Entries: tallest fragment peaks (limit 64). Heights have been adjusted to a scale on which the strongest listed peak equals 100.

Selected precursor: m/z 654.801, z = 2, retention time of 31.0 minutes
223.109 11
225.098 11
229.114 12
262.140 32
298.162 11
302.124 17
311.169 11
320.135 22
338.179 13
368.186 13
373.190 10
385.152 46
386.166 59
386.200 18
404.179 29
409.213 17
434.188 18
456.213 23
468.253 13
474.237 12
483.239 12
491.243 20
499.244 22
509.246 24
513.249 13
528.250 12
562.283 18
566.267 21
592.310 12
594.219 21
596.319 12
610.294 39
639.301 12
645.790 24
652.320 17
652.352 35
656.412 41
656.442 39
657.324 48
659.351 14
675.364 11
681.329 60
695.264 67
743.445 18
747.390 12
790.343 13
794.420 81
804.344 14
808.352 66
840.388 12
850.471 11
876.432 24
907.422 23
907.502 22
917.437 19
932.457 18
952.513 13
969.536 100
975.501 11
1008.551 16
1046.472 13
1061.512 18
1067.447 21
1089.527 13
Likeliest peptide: QLC(+57.02)VITC(+57.02)GDDK
Match confidence: near certain, 99%
Other contenders: nothing close
Elemental formula: C52H89N15O20S2
Monoisotopic mass: 1307.5850 Da
Explained intensity: 25%
Order not shown by the fragments: Q1-L2, G8-D9, D10-K11
Ion assignments: y6 = 695.264; y7 = 808.352; b3-17 = 385.152; y2 = 262.140; precursor-18(2+) = 645.790; y8 = 907.422; y9 = 1067.447; y5 = 594.219; y4 = 434.188; y7-18 = 790.343; int. C(+57.02)VIT = 474.237; b5-18 = 596.319; b4-18 = 483.239; int. LC(+57.02)V = 373.190

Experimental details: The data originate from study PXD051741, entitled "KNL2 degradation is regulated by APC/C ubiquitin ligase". Sample organism: Arabidopsis thaliana. Conditions of this sample: extract: IgG bead affinity purification, in-gel tryptic digest. Enzymatic digestion was performed using trypsin. Instrument used: maXis.